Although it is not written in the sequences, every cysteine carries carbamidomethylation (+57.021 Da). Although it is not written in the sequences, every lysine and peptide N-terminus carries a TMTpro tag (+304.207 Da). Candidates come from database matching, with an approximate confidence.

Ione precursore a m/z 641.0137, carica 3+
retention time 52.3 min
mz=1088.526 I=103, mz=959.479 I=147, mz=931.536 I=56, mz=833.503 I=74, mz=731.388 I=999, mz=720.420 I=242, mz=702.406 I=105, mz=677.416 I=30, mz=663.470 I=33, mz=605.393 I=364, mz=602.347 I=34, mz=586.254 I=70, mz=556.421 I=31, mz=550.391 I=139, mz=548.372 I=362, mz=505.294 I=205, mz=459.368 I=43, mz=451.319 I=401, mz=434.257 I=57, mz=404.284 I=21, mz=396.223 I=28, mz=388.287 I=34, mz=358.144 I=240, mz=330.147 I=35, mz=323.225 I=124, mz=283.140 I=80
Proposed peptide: EAPEPMELDGPK
Est. probability: 99%
Not ruled out: none
Chemical formula: C72[13C]14H139N15[15N]4O27S; Precursor error: +1.7 ppm; Share of listed intensity explained: 84%; Cleavages seen: 10 of 11; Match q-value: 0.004
Fragment matches: {"y1": 451.32, "y2": 548.37, "y3": 605.39, "y4": 720.42, "y5": 833.50, "b1": 434.26, "b2": 505.29, "b3": 602.35, "b4": 731.39, "b6": 959.48, "b7": 1088.53, "y4-18": 702.41, "EPM internal": 358.14, "PMELD internal": 586.25}

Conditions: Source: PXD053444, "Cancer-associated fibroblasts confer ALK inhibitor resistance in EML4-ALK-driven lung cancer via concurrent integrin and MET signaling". The analysed material came from Homo sapiens. Recorded for this sample: run type: fraction series; extract: whole proteome (no phospho-enrichment); tmt channels: vehicle (DMSO) or ALK inhibitor (AL1), monoculture or coculture with fibroblasts, 4 replicates each; fraction: 06. Digestion of the proteins employed trypsin. Analysis was carried out on Q Exactive.